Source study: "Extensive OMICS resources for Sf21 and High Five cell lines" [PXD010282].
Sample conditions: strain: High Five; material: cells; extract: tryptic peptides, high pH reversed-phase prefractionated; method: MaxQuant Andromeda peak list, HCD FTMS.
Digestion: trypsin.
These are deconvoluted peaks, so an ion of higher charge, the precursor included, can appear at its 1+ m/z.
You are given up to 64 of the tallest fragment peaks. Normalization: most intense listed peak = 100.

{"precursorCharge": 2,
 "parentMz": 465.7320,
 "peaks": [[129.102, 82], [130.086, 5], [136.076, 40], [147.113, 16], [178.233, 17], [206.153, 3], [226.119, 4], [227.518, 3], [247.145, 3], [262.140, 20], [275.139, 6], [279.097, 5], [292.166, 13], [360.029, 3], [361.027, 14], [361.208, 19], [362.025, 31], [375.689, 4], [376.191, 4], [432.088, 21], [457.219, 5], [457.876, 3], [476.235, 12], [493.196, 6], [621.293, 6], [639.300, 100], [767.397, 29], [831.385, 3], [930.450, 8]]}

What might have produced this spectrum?
1) YKYDVDK, almost certain, 99%

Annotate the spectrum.
639.300 = y5, 129.102 = y1-H2O, 136.076 = immonium Y, 767.397 = y6, 262.140 = y2, 361.208 = y3, 147.113 = y1, 292.166 = b2, 476.235 = y4, 621.293 = y5-H2O, 275.139 = b2-NH3, 493.196 = internal-YDVD, 279.097 = internal-YD, 457.219 = parent-NH3^2, 130.086 = y1-NH3, 375.689 = y6-NH3^2

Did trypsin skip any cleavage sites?
1, after K2.

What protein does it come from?
Neutral ceramidase (LOC113497718, A0A7E5VXZ3, Trichoplusia ni), residues 191 to 197.

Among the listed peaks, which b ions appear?
b2.